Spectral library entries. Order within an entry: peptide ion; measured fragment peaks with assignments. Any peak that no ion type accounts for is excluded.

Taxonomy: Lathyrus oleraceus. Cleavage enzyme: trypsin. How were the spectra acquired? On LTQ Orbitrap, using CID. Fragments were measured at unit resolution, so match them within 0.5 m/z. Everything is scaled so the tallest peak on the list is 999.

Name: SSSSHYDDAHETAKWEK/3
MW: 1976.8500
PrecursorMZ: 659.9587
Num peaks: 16
544.3 404 b10++
550.3 999 y9++
590.4 188 y4+
602.2 542 y15+++
607.7 227 y10++
608.7 385 b11++
644.4 311 y5-NH3+
762.4 287 y6+
815.3 196 y13++
859.2 284 y14++
879.3 930 b8+
880.3 317 b8+ M+1
891.3 298 y7+
902.7 377 y15++
916.6 599 b16++
950.3 168 b9+
Conf.: 0.99

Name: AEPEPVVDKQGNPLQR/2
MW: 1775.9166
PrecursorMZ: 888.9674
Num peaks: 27
513.3 72 y4+
514.4 13 y4+ M+1
667.2 50 y6-NH3+
668.0 15 y6-NH3+ M+1
676.1 498 y12++
684.4 79 y6+
685.4 21 y6+ M+1
722.3 16 b7+
779.9 28 y14-H2O++
789.1 999 y14++
795.4 23 y7-NH3+
812.4 77 y7+
813.4 19 y7+ M+1
837.3 33 b8+
838.4 19 b8+ M+1
940.5 166 y8+
941.5 59 y8+ M+1
1055.5 92 y9+
1056.5 40 y9+ M+1
1075.5 13 b10-H2O+
1093.5 14 b10+
1154.6 53 y10+
1155.5 23 y10+ M+1
1264.5 29 b12+
1265.6 15 b12+ M+1
1350.6 82 y12+
1351.7 52 y12+ M+1
Conf.: 0.99